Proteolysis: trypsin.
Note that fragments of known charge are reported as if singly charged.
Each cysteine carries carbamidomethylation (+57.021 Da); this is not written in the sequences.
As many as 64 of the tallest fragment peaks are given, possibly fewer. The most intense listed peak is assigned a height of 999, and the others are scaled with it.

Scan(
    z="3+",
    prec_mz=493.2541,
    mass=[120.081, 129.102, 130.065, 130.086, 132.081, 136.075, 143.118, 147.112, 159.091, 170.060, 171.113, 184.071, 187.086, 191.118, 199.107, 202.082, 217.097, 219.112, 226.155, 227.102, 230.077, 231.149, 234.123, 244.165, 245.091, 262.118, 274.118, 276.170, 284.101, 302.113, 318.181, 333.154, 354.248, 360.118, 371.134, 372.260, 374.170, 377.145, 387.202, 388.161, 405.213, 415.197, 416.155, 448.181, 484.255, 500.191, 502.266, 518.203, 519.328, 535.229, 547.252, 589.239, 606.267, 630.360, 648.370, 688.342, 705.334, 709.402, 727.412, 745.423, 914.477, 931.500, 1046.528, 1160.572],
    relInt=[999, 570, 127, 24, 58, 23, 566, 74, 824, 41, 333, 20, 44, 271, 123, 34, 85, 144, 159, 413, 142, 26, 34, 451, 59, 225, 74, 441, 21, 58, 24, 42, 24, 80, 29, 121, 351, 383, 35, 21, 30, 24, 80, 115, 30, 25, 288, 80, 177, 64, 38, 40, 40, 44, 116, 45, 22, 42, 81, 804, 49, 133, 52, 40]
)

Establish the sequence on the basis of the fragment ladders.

A precursor at m/z 493.2541 with charge 3+ means a neutral mass of 1476.740 Da.

The y ions, taken from the C-terminus, build up from water plus a proton (19.018):
y1 147.112: +128.094 = K
y2 244.165: +97.053 = P
y3 372.260: +128.095 = K
y4 519.328: +147.068 = F
y5 648.370: +129.042 = E
y6 745.423: +97.053 = P
y7 931.500: +186.077 = W
y8 1046.528: +115.028 = D
y9 1160.572: +114.044 = N
Difference between MH+ and the last y ion: 317.18 = residues left unassigned

b ladder, read from the N-terminal end, beginning with a proton (1.007):
b2 171.113: +170.106 = possibly A + V, or G + L/I (order not shown)
b3 318.181: +147.068 = F
b5 547.252: +229.071 = possibly D + N (order not shown)

Combined: [170.106 Da]FNDWPEFKPK. These steps give only the mass of each gap.

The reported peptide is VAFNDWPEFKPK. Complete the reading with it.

The gap of 170.106 is VA, calculated 170.106.
The peptide's calculated mass is 1476.740 Da.

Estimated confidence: very high
Ion assignments: immonium F (120.081), y1-H2O (129.102), y1-NH3 (130.086), a2 (143.118), y1 (147.112), immonium W (159.091), b2 (171.113), internal-AF-CO (191.118), internal-PE-CO (199.107), internal-ND-CO (202.082), internal-AF (219.112), y2-H2O (226.155), internal-PE (227.102), internal-ND (230.077), internal-FN-CO (234.123), y2 (244.165), internal-FN (262.118), internal-DW-CO (274.118), internal-FK (276.170), internal-DW (302.113), b3 (318.181), internal-AFN (333.154), y3-H2O (354.248), y3 (372.260), internal-PEF (374.170), internal-FND (377.145), internal-EFK-H2O (387.202), internal-EFK (405.213), b4-NH3 (415.197), internal-NDW (416.155), internal-AFND (448.181), internal-PEFK (502.266), y4 (519.328), b5 (547.252), y5-H2O (630.360), y5 (648.370), y6-H2O (727.412), y6 (745.423), y7-NH3 (914.477), y7 (931.500), y8 (1046.528), y9 (1160.572)